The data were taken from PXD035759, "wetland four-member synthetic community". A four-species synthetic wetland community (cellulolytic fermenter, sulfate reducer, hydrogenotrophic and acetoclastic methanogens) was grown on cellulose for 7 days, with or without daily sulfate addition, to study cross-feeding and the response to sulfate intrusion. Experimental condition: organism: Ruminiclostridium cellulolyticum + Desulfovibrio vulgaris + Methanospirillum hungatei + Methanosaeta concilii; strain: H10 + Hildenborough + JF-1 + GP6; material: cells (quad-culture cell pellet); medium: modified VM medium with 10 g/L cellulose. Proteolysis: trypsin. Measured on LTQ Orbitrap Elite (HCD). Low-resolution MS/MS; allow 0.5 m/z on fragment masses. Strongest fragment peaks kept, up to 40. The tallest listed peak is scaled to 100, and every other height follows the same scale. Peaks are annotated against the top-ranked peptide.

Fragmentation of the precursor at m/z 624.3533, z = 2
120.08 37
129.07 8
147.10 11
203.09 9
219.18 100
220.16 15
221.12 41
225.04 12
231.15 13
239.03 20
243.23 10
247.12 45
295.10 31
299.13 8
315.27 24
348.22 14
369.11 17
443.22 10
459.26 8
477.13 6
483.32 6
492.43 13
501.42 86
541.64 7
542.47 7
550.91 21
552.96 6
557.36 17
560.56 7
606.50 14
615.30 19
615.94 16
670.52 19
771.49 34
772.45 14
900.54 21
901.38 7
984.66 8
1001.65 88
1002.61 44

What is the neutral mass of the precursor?
1246.692 Da, which is the difference m/z − 1.00728 multiplied by 2.

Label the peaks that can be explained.
129.07: y1-H2O
147.10: y1
219.18: a2
247.12: b2
315.27: y3
348.22: b3
443.22: y4
459.26: b4-H2O
477.13: b4
492.43: y9-H2O^2
501.42: y9^2
550.91: y10^2
557.36: y5
615.30: precursor-H2O^2
670.52: y6
771.49: y7
772.45: y7 isotope
900.54: y8
901.38: y8 isotope
1001.65: y9
1002.61: y9 isotope

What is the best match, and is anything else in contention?
1) FVTETINKPAK | confident

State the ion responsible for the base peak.
The peak at m/z 219.18 is assigned to a2, which represents the first 2 residues (FV), charge 1+, minus CO.

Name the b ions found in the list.
b2, b3 and b4.